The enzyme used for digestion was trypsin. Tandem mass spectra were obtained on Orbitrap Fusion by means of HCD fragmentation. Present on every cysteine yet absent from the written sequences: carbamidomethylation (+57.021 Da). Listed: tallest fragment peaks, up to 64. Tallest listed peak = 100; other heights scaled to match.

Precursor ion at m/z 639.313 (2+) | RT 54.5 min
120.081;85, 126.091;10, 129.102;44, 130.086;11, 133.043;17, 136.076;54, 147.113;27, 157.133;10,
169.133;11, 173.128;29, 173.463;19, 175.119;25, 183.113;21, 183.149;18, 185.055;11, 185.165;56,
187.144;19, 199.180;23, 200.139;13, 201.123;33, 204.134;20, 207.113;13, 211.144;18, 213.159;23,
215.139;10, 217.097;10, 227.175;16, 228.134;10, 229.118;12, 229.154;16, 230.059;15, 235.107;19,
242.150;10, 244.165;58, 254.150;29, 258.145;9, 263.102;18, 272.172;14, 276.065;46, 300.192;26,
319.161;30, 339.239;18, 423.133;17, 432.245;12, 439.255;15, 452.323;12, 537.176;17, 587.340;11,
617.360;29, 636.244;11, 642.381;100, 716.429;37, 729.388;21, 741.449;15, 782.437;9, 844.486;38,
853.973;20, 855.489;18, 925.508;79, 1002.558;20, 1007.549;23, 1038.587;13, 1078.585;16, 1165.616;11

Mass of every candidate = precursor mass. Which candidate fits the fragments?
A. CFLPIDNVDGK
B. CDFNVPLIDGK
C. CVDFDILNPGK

Best fit: B

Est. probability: 99%
What each peak is:
  147.11 y(1)
  204.13 y(2)
  319.16 y(3)
  432.25 y(4)
  642.38 y(6)
  741.45 y(7)
  855.49 y(8)
  1002.56 y(9)
  276.07 b(2)
  423.13 b(3)
  537.18 b(4)
  636.24 b(5)
  129.10 y(1)-H2O
  130.09 y(1)-NH3
  133.04 a(1)
  439.26 int(PLID)
  120.08 Imm-F